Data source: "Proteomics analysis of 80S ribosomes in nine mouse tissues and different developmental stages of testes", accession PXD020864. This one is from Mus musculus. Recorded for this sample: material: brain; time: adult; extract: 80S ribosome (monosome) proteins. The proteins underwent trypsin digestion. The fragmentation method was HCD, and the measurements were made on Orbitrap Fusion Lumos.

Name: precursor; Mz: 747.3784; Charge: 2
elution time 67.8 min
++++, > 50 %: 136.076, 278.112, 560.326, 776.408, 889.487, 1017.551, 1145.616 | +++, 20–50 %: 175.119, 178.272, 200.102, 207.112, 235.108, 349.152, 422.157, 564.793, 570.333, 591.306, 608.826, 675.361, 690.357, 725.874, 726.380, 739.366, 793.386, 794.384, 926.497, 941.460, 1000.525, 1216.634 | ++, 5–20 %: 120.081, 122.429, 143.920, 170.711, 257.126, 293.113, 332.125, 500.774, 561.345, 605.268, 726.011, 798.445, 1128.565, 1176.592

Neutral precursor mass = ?
1492.742 Da, i.e. (m/z − 1.00728) × 2.

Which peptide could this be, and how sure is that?
[Carbamyl]-AYAQQLTDWAKR (confidence 85%); else other (confidence 15%)

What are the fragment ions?
  175.119 y1
  560.326 y4
  675.361 y5
  776.408 y6
  889.487 y7
  1017.551 y8
  1145.616 y9
  1216.634 y10
  608.826 y10²⁺
  690.357 y11²⁺
  278.112 b2
  349.152 b3
  605.268 b5
  1000.525 y8-NH3
  500.774 y8-NH3²⁺
  1128.565 y9-NH3
  564.793 y9-NH3²⁺
  200.102 int AQ
  207.112 int YA-CO
  235.108 int YA
  257.126 int QQ
  136.076 immonium Y

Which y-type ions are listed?
y1, y4, y5, y6, y7, y8, y9, y10 and y11.